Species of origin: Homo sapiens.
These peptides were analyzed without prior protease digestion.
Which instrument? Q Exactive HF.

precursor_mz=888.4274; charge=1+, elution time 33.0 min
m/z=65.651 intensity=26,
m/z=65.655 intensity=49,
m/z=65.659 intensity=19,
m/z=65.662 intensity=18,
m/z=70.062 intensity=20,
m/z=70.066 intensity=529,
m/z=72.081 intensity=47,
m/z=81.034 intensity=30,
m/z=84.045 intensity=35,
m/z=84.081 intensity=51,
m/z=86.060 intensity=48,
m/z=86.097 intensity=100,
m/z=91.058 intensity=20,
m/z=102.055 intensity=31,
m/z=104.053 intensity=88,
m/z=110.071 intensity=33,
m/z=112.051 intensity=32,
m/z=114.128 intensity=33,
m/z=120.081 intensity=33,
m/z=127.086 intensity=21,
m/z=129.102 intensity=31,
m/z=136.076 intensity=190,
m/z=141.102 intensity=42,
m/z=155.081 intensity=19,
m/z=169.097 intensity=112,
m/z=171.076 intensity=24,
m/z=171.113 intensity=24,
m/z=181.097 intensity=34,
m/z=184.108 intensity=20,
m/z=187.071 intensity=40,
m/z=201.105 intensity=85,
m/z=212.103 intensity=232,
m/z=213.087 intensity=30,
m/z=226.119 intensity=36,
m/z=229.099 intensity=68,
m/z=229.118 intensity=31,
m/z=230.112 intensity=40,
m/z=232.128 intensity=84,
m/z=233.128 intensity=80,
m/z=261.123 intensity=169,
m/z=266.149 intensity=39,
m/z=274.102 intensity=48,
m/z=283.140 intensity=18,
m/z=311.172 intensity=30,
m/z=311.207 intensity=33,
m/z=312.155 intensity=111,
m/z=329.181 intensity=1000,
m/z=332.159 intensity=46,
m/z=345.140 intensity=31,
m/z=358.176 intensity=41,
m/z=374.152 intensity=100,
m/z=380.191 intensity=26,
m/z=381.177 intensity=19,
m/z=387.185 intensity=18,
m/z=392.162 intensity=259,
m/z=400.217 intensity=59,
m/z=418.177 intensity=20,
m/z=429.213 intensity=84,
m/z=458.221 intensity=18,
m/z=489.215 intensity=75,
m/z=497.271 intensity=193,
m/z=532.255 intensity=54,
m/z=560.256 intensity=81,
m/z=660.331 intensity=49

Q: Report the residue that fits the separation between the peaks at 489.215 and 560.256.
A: With a residue mass of 71.037, alanine (A) matches the gap of 71.041.

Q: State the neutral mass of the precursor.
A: 887.420 Da, the result of (m/z minus 1.00728) times 1.

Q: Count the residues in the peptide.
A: A total of 8 residues.

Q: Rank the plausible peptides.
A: MPYPAPNV, high

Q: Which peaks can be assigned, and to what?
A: 70.066 P immonium, 72.081 V immonium, 104.053 M immonium, 136.076 Y immonium, 141.102 internal PA-CO, 169.097 internal PA, 184.108 internal PN-CO, 201.105 a2, 212.103 internal PN, 229.099 b2, 232.128 y2, 233.128 internal PY-CO, 261.123 internal PY, 266.149 internal PAP, 283.140 internal APN, 311.172 y3-H2O, 329.181 y3, 332.159 internal YPA, 358.176 internal PYP, 380.191 internal PAPN, 392.162 b3, 400.217 y4, 429.213 internal PYPA, 489.215 b4, 497.271 y5, 532.255 a5, 560.256 b5, 660.331 y6

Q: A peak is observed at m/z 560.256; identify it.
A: m/z 560.256 is b5: the first 5 residues (MPYPA), charge 1+.

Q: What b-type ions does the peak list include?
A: b2, b3, b4 and b5.

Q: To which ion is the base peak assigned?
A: m/z 329.181 is identified as y3, representing the last 3 residues (PNV), charge 1+.